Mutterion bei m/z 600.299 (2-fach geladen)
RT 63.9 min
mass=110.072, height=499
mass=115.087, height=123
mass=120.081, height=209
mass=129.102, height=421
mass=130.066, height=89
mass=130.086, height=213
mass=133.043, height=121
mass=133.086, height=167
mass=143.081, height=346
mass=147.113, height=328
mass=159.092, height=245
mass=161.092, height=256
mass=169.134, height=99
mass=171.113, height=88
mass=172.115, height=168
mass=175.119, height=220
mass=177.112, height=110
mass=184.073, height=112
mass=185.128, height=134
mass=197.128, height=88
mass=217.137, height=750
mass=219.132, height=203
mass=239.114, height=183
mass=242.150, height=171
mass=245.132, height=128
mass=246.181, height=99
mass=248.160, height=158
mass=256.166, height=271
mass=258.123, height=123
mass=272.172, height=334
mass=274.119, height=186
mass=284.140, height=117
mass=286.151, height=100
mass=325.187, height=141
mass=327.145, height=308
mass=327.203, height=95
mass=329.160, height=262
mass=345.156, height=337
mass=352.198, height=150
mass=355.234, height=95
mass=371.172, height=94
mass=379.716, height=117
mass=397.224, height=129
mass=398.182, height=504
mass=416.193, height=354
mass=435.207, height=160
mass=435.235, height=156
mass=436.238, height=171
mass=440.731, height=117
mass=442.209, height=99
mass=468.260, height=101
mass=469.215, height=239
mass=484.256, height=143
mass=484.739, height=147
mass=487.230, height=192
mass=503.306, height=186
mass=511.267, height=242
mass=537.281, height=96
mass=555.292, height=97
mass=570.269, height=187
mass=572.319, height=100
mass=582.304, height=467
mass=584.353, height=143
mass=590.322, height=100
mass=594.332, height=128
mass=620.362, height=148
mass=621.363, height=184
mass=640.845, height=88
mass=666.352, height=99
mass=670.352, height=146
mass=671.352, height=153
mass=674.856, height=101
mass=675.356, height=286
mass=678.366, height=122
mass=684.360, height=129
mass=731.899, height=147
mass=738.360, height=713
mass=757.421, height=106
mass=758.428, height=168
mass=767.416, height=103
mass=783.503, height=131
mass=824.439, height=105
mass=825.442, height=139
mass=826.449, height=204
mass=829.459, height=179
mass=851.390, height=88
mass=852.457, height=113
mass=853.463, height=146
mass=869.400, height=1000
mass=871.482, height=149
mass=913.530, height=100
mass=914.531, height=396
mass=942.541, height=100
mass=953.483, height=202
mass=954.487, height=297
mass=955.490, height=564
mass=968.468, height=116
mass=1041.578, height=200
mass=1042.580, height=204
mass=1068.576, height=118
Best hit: THLMSPAMVAAA, 99%
Molecular formula: C51H86N14O15S2
Monoisotopic mass: 1198.5839 Da
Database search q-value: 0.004
Protein: 3-isopropylmalate dehydratase (A0A0F7SJE7)
Protein's organism: Phaffia rhodozyma
Precursor neutral mass: 1198.583 Da
Cleavage: one end was not made by the enzyme
Fragment assignments: 161.09 (y2), 239.11 (b2), 352.20 (b3), 570.27 (b5), 738.36 (b7), 869.40 (b8), 435.21 (b8^2+), 968.47 (b9), 484.74 (b9^2+), 143.08 (y2-H2O), 851.39 (b8-H2O), 110.07 (immonium H)

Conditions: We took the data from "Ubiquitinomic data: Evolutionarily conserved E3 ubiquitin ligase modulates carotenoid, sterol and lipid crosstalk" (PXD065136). The sample material stems from Phaffia rhodozyma. Digestion of the proteins employed trypsin. Acquisition: HCD on Q Exactive HF-X.